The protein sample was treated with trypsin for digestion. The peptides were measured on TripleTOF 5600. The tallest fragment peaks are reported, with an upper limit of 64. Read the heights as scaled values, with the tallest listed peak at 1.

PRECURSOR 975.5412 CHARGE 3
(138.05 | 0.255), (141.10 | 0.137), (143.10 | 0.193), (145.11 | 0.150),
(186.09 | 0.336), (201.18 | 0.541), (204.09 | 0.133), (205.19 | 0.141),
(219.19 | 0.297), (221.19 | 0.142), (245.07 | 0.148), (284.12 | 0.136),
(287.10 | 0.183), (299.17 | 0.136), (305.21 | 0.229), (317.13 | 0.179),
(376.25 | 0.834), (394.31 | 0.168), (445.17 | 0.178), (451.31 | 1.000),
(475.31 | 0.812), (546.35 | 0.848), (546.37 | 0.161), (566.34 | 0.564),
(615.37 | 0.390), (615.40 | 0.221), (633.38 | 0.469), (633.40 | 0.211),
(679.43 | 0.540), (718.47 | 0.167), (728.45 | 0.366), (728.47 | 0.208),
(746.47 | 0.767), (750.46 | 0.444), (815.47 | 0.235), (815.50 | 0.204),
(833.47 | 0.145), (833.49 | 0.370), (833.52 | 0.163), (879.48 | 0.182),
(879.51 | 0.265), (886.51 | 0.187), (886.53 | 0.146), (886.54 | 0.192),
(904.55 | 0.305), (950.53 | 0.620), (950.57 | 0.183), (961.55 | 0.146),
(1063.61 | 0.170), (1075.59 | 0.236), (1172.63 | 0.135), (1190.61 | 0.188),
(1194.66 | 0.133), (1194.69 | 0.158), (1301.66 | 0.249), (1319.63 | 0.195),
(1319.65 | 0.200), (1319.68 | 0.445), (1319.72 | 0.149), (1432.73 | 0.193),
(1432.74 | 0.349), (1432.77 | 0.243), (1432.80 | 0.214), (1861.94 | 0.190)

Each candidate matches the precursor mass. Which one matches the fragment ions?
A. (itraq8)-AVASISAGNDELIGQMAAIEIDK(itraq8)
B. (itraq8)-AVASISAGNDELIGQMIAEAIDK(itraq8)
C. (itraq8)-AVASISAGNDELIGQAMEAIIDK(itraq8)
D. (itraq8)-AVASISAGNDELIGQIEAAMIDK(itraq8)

B.

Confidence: 0.99
Labelled peaks: {"186.09": "int(GQ)", "245.07": "int(DE)", "287.10": "int(GND)", "299.17": "int(IGQ)", "317.13": "int(GQM)", "376.25": "b1+", "451.31": "y1+", "475.31": "b2+", "546.35": "b3+", "566.34": "y2+", "615.37": "b4-H2O+", "633.38": "b4+", "679.43": "y3+", "718.47": "a5+", "728.47": "b5-H2O+", "746.47": "b5+", "750.46": "y4+", "815.50": "b6-H2O+", "833.49": "b6+", "879.51": "y5+", "886.53": "b7-H2O+", "904.55": "b7+", "950.53": "y6+", "961.55": "b8+", "1063.61": "y7+", "1075.59": "b9+", "1172.63": "b10-H2O+", "1190.61": "b10+", "1194.66": "y8+", "1301.66": "b11-H2O+", "1319.68": "b11+", "1432.77": "b12+", "1861.94": "b16+"}